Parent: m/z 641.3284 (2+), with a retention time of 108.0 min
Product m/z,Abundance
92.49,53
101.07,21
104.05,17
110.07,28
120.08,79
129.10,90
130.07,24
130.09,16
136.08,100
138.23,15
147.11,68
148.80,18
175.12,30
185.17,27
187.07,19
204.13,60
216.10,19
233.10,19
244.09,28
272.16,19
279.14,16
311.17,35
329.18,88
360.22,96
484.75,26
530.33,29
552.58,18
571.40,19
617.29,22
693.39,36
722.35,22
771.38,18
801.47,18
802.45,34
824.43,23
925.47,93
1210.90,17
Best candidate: AN(+0.98)GITMYAVGVGK
ID confidence: 0.99
Modifications: deamidation on N2
Theoretical neutral mass: 1280.6435 Da
Precursor mass error: -1.0 ppm
Explained intensity: 52%
Bonds covered: 9 of 12
Species: Homo sapiens
Order not fixed by the main ion series: A1-N2, A8-V9, G10-V11
Assigned peaks:
104.05: immonium M
129.10: y1-18
130.09: y1-17
136.08: immonium Y
147.11: y1
187.07: b2
204.13: y2
216.10: a3
233.10: internal-TM
244.09: b3
360.22: y4
530.33: y6
693.39: y7
824.43: y8
925.47: y9

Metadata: Sample: Homo sapiens. Sample conditions: material: omental adipose tissue; method: label-free, Q Exactive. Protein digestion was performed with trypsin. Fragmentation: HCD.